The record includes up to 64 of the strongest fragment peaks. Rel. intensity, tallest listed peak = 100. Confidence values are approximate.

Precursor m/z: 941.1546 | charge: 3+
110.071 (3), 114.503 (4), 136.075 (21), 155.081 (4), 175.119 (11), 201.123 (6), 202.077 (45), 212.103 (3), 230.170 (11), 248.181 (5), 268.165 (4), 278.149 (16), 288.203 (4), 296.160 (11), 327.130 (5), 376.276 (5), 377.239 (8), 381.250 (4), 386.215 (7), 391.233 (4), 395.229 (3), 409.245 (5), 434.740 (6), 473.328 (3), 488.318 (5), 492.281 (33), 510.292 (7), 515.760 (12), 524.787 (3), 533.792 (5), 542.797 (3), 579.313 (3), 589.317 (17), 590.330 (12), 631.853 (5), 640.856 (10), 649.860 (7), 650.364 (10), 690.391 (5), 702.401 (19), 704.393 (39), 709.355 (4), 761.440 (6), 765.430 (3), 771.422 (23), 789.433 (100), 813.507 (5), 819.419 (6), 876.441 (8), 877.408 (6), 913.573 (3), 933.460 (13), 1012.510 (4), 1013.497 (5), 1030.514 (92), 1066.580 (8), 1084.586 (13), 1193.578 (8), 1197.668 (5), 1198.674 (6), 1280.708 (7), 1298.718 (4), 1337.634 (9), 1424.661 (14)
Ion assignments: 789.433 (b5); 1030.514 (y10); 704.393 (y6); 771.422 (b5-18); 136.075 (imm Y); 702.401 (b4); 589.317 (b3); 278.149 (internal PPT-18); 1424.661 (y14); 1084.586 (b8); 933.460 (y9); 515.760 (y10(2+)); 175.119 (y1); 296.160 (internal PPT); 230.170 (intact tag); 1337.634 (y13); 377.239 (b1); 1193.578 (y11); 1066.580 (b8-18); 876.441 (y8); 510.292 (internal PPTIT); 1280.708 (b10-18); 819.419 (y7); 761.440 (a5); 1198.674 (b9+i); 201.123 (internal IS); 409.245 (internal PPTI); 488.318 (y4); 327.130 (internal PGGN(deam)); 1197.668 (b9); 1013.497 (y10-17); 1298.718 (b10); 155.081 (internal PG); 288.203 (y2); 1012.510 (y10-18); 395.229 (internal ISPP); 212.103 (internal PGG)
Sequences that fit:
* (tmt)-FPDISPPTITVSGSYPGGN(deam)SETVIR (99%)
Modifications: a TMT 6/10/11-plex tag on the N-terminus and deamidation on N19 | Molecular formula: C123[13C]4H198N29[15N]O42 | Backbone bonds with an ion: 18 of 24

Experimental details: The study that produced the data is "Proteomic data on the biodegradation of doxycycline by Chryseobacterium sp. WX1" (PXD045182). This sample is of Chryseobacterium sp. P567 origin. Conditions of this sample: strain: WX1; material: cells; time: 24 h; medium: doxycycline degradation medium. Peptides were generated by digestion with trypsin. Instrument: Orbitrap Exploris 480; fragmentation: HCD.